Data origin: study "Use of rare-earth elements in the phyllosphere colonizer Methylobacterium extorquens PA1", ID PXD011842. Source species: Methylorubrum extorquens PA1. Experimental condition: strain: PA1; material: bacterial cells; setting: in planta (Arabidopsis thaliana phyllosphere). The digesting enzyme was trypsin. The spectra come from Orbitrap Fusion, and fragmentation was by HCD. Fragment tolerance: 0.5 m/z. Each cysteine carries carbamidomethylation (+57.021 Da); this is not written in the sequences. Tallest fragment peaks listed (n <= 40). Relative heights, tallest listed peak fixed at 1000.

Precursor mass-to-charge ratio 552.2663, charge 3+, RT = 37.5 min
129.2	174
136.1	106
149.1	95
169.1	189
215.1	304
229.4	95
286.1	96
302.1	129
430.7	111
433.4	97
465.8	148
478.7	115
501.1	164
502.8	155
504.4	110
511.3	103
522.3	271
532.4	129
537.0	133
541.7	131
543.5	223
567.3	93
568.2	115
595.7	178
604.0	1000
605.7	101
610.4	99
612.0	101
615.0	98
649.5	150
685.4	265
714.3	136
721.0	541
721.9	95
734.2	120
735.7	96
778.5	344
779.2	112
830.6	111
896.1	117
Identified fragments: immonium Y 136.1, b2 215.1, b3 286.1, y7++ 430.7, y8++ 478.7, y9++ 522.3, y10++ 604.0, y11++ 685.4, y12++ 721.0, y13++ 778.5
Possible peptides:
1) VDAYYSPADDRNLR: confident, 99%
Elemental formula: C71H107N21O25
Mass error: +1.4 ppm
Backbone bonds with an ion: 7 of 13
Measured neutral mass: 1653.777 Da
Order not shown by the fragments: A8-R14